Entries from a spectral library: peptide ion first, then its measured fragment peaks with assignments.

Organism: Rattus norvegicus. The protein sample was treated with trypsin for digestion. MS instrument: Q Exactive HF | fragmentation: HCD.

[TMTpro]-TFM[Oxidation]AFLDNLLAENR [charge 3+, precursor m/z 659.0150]
120.081|100 = Imm-F
136.076|8
158.092|6 = y1-NH3
159.092|3
175.119|19 = y1
183.113|3
185.128|3 = internal-LA
191.118|5
200.139|5 = internal-NL-CO
201.087|4 = internal-AE
201.123|3 = internal-LD-CO
213.087|4
228.134|4 = internal-NL
229.118|5 = internal-LD
230.077|11 = internal-DN
230.170|5
233.165|6
255.108|4
272.135|12 = y2-NH3
289.162|20 = y2
298.139|3
304.023|8
305.214|6 = cleaved tag
323.225|3
340.208|4
343.161|11 = internal-LDN
350.686|24
366.139|3
386.205|4
388.252|4
404.283|3
406.262|20 = b1
411.224|3
413.742|3
418.204|7 = y3
451.320|11
456.245|3 = internal-LDNL
472.215|3 = y4-NH3
489.241|18 = y4
517.367|4
525.336|8 = a2
535.320|5 = b2-H2O
553.330|65 = b2
562.353|3
602.326|26 = y5
636.367|17 = b3-CH4SO
647.367|3
679.410|3
700.366|25 = b3
707.405|14 = b4-CH4SO
715.409|6 = y6
743.408|5 = a4
744.494|4
771.403|31 = b4
812.425|4 = y7-NH3
826.478|3
829.453|13 = y7
854.472|3 = b5-CH4SO
883.501|3
890.476|4 = a5
918.471|6 = b5
927.451|3 = y8-NH3
944.479|13 = y8
1057.563|7 = y9
Match confidence: 99%

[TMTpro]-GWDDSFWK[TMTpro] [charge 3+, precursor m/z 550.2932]
120.081|100 = Imm-F
136.076|56
144.081|3
159.092|46 = Imm-W
170.060|9
175.087|5
175.119|4
185.056|4
207.113|3
211.026|3
211.032|5
230.170|38
232.177|4
233.180|11
248.194|3
251.103|3
251.150|3
252.109|3
304.023|4
304.211|3
305.214|29 = cleaved tag
310.690|9 = y2-NH3++
321.226|3
323.225|3
362.236|15 = b1
388.288|10
390.304|3
404.283|12
406.262|3
418.298|10
424.288|8
450.317|3
451.320|97 = y1
452.283|18
461.303|3
506.327|3
520.320|4 = a2
534.287|3
538.352|6
548.320|6 = b2
552.368|3
562.353|7
565.367|5
572.373|8
591.306|6
622.389|22
637.400|16 = y2
638.379|4
655.409|3
662.368|21
663.342|11 = b3
675.419|3
703.413|9
709.421|7
736.413|5
737.416|30
778.369|20 = b4
780.457|3
781.440|4
809.436|9
837.406|4 = a5
847.390|9 = b5-H2O
865.401|7 = b5
984.474|3
Match confidence: 99%

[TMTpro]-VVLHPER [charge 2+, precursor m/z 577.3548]
158.093|13 = y1-NH3
159.092|9
175.119|100 = y1
177.084|12
177.090|13
188.049|6
199.108|13
223.156|6
226.119|10
227.103|22
230.171|34
233.180|11
235.119|15
244.129|10
251.151|10
255.145|9
262.173|7
262.180|10
271.177|8
287.136|6 = y2-NH3
290.169|6
290.176|7
304.025|13
305.215|44 = cleaved tag
319.123|25
323.225|6
341.182|10
346.151|9
350.219|13 = internal-VLH
376.288|14 = a1
384.188|40 = y3-NH3
388.288|15
392.247|9
401.215|47 = y3
404.283|43 = b1
423.236|6
451.320|26
475.263|6
503.236|8
503.352|45 = b2
508.342|11
521.248|10 = y4-NH3
529.306|6
538.274|16 = y4
548.374|28
592.359|6
593.357|11
596.369|9
598.374|8
599.377|11
616.436|37 = b3
621.427|6
651.358|9 = y5
725.500|7 = a4
750.427|10 = y6
753.496|9 = b4
924.543|6
981.561|9
992.568|27
993.567|44
996.579|33
997.582|34
998.585|42
999.586|44
Match confidence: 99%

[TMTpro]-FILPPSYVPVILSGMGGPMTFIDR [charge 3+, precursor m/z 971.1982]
120.081|2 = Imm-F
136.076|27 = Imm-Y
158.093|2 = y1-NH3
169.134|26 = internal-VP-CO
175.119|21 = y1
195.113|2 = internal-PP
197.129|38 = internal-VP
212.103|2 = internal-GGP
230.170|3
249.123|2 = internal-TF
254.150|2
264.134|19 = internal-PPS-H2O
273.119|3 = y2-NH3
282.145|8 = internal-PPS
282.218|2
290.146|4 = y2
296.197|2 = internal-VPV
304.023|2
305.214|4 = cleaved tag
310.213|15 = internal-PVI
312.138|3 = internal-PMT-H2O
323.171|3
323.225|4
330.148|3 = internal-PMT
339.729|2
388.255|5
399.203|6
403.230|2 = y3
417.213|7
424.288|7 = a1
427.198|10
445.208|8 = internal-PPSY
451.320|6
452.283|27 = b1
471.292|3
516.282|7
537.372|6 = a2
544.277|9 = internal-PPSYV
550.299|4 = y4
552.825|3
553.326|4
565.367|47 = b2
650.457|5 = a3
651.346|2 = y5
651.431|2
677.449|3
678.451|100 = b3
775.504|2 = b4
879.440|4 = y7
936.461|7 = y8
941.579|8 = b6-H2O
959.588|5 = b6
993.483|10 = y9
1104.646|2 = b7-H2O
1122.652|4 = b7
1124.521|3 = y10
1181.544|7 = y11
1221.721|5 = b8
1268.577|6 = y12
1269.579|7 = y12 iso1
1381.661|3 = y13
1382.663|4 = y13 iso1
1690.870|2 = y16
1691.870|3 = y16 iso1
Match confidence: 99%

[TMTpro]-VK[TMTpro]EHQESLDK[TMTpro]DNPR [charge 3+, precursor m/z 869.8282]
158.092|7 = y1-NH3
173.150|5
175.119|53 = y1
179.170|6
230.170|43
233.180|13
255.145|9 = y2-NH3
272.135|12
272.172|46 = y2
289.162|58
304.027|39
305.214|31 = cleaved tag
348.256|6
352.162|5
369.188|23 = y3-NH3
376.251|7
376.287|16 = a1
386.200|5
386.214|100 = y3
388.288|14
404.283|25 = b1
426.209|4
451.320|4
467.274|9 = y5++
483.317|7 = b3++
491.279|22
501.241|8 = y4
537.850|6
551.846|9 = b4++
604.362|9
615.875|8 = b5++
624.847|9 = y8++
695.560|5
703.430|5
776.420|6
777.419|8
778.422|9
828.932|8
836.581|9 = b2
837.938|24
847.484|5
916.514|5 = y5-NH3
933.542|43 = y5
965.625|8 = b3
1048.568|11 = y6
1102.684|6 = b4
1180.648|4
1189.652|5
1216.153|7
1223.665|10
1248.681|10 = y8
1306.572|5
1377.727|5 = y9
1488.753|9 = y10-NH3
1497.721|5
1500.737|5
1505.786|7 = y10
1642.840|8 = y11
1674.926|7 = b9
2277.187|6
2285.182|5
2287.181|8
2289.185|7
2293.201|9
Match confidence: 99%